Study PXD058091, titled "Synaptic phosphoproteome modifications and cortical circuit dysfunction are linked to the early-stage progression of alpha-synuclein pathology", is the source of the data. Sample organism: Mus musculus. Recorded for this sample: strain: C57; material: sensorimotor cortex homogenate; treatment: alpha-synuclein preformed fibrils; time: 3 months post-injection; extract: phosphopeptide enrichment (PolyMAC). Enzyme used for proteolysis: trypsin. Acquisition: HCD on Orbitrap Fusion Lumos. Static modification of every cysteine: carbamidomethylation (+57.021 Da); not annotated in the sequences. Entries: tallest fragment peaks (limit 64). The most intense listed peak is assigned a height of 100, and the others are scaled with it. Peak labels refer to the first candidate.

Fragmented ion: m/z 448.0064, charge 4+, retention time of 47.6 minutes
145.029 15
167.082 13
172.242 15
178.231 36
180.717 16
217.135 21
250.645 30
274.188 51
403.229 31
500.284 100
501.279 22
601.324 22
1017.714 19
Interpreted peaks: 274.188 = y2 +VR, 403.229 = y3 +E, 500.284 = y4 +P, 250.645 = y4^2+, 601.324 = y5 +T
Matches:
- KFSKPDLKPFTPEVR - 90%
Modifications: none
Mass error: +1.7 ppm
Bonds covered: 4 of 14
Protein match: Microtubule-associated protein 1A (Map1a, Q9QYR6)